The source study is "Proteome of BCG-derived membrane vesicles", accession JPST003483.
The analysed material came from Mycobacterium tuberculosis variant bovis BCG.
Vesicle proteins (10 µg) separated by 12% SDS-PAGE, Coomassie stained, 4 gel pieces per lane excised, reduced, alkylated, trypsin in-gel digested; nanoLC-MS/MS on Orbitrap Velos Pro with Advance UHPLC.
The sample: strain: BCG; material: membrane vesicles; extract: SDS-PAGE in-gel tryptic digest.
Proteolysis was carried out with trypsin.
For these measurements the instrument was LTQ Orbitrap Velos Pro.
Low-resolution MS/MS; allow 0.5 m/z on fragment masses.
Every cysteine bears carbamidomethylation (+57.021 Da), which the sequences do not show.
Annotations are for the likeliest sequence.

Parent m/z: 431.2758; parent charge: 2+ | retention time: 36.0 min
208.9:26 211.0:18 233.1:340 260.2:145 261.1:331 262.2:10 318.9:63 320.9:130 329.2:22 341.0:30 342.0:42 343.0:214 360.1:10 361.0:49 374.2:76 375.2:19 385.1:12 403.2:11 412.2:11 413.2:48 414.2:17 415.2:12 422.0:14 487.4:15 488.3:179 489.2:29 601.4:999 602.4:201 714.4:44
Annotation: 260.2: y2 +LK; 488.3: y4 +ID; 601.4: y5 +I; 714.4: y6 +L; 261.1: b2 +FL; 374.2: b3 +I; 233.1: a2; 489.2: y4 M+1
Best candidate: FLIIDLK
Reliability: confident
Mass error: -0.1 ppm
Share of listed intensity explained: 69%
Cleavages seen: 4 of 6
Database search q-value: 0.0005
Residues the ladder does not order: I4-D5, L6-K7